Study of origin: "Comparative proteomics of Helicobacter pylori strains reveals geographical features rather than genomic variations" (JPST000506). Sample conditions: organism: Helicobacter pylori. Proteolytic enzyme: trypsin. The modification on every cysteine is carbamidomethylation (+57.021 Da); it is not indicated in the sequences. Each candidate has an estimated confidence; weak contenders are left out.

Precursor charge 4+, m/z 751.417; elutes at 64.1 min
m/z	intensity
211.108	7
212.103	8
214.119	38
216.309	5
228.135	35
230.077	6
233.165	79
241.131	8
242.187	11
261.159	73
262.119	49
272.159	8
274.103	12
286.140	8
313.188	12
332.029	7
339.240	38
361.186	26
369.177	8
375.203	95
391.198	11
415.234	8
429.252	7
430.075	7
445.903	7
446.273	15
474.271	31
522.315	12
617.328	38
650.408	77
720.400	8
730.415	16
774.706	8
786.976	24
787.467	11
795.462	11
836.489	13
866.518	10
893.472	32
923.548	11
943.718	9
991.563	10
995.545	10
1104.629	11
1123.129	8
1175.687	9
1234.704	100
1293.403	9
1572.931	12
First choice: IFNVVGESIDNLEPLKPSLTWPIHRK, fairly high
Mods: none | Chemical formula: C139H220N36O38 | Theoretical neutral mass: 3001.6389 Da | Explained intensity: 71% | Neutral mass: 3001.639 Da
Peak annotations: 650.408: y5+; 836.489: y6+ +W; 313.188: y7+++ +T; 1234.704: y10+ +PSL; 1572.931: y13+ +PLK; 786.976: y13++; 261.159: b2+ +IF; 375.203: b3+ +N; 474.271: b4+ +V; 233.165: a2+; 446.273: a4+; 214.119: int(NV); 228.135: int(NL); 230.077: int(DN); 242.187: int(LK); 262.119: int(FN); 274.103: int(GES); 286.140: int(VGE); 339.240: int(PLK); 361.186: int(FNV)